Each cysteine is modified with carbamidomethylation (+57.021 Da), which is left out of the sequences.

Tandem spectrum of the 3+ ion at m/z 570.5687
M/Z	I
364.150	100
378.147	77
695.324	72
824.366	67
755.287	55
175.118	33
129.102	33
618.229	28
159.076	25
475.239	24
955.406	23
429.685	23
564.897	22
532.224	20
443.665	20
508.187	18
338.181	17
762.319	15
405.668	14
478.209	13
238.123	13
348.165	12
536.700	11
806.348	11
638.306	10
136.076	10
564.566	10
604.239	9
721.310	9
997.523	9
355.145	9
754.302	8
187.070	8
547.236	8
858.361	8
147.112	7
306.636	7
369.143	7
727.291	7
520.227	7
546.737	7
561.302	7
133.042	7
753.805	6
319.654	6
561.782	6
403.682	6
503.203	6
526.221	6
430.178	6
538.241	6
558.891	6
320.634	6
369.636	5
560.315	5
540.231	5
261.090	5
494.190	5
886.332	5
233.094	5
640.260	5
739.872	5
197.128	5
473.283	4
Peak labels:
378.147,b6^2+
695.324,y5
824.366,y6
755.287,b6
175.118,y1
618.229,b5
159.076,a2
475.239,y3
955.406,y7
564.897,precursor-17^3+
532.224,y12^3+
443.665,b7^2+
508.187,b8^2+
338.181,y2
762.319,y11^2+
478.209,y7^2+
238.123,y3^2+
348.165,y5^2+
536.700,b9^2+
806.348,y6-18
638.306,y4
136.076,immonium Y
564.566,precursor-18^3+
754.302,y11-17^2+ M+1
187.070,b2
547.236,y8^2+ M+1
369.143,b6-18^2+
727.291,a6
546.737,y8^2+
133.042,immonium C(cam)
753.805,y11-17^2+
319.654,y4^2+
403.682,y6-18^2+
503.203,b4
369.636,b6-17^2+
540.231,int RDHM
261.090,int ME
886.332,b7
233.094,int ME-28
Call: DACRDHMEGYHYR [0.99]
PTMs: only the fixed ones | Elemental formula: C70H100N24O23S2 | Calculated monoisotopic mass: 1708.6835 Da | Error: +0.5 ppm | Matched intensity: 70%

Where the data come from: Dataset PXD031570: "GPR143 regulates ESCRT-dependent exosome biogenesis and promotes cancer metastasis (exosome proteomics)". Organism(s): Homo sapiens. Recorded on Q Exactive.